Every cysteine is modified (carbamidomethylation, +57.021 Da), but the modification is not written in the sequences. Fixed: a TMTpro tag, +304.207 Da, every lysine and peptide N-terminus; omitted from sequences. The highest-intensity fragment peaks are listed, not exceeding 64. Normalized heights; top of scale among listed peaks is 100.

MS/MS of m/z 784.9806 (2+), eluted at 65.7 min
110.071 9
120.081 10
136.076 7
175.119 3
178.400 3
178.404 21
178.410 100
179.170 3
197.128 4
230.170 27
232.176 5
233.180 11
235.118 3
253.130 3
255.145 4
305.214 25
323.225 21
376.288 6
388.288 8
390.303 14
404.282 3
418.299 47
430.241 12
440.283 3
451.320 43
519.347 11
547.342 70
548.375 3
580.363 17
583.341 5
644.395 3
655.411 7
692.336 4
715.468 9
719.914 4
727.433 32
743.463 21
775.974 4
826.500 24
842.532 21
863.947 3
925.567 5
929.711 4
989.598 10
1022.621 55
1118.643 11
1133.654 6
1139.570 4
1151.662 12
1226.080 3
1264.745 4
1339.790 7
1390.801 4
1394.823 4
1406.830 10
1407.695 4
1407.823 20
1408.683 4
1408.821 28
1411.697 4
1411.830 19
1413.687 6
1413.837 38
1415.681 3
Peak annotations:
451.320,y1 +K
580.363,y2 +E
727.433,y3 +F
826.500,y4 +V
925.567,y5 +V
1022.621,y6 +P
1151.662,y7 +E
418.299,b1 +L
547.342,b2 +E
644.395,b3 +P
743.463,b4 +V
842.532,b5 +V
989.598,b6 +F
1118.643,b7 +E
1133.654,y7-H2O
390.303,a1
519.347,a2
715.468,a4
775.974,precursor-H2O 2+
197.128,internal-PV
120.081,imm(F)
305.214,cleaved tag
Best candidate: LEPVVFEK [secure, 99%]
Share of listed intensity explained: 51%
Bonds covered: 7 of 7
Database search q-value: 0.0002
Protein: Stromal membrane-associated protein 2 (SMAP2, Q8WU79)
Taxon: Homo sapiens
Residues whose order the peaks leave open: none

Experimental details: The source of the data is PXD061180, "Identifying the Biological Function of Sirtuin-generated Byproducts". The sample comes from Homo sapiens. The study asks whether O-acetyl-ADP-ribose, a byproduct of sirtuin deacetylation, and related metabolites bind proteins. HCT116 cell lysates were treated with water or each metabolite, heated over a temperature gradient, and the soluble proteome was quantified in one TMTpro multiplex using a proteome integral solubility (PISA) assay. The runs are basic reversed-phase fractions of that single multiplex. Sample conditions: strain: HCT116; material: cell lysate; extract: soluble fraction after 48-58 °C heat gradient; multiplexed treatments: water control, O-acetyl-ADP-ribose, ADP-ribose, nicotinamide, NAD, AMP (1 mM each). Digestion enzyme: trypsin. Run on Orbitrap Fusion Lumos, fragmented with HCD.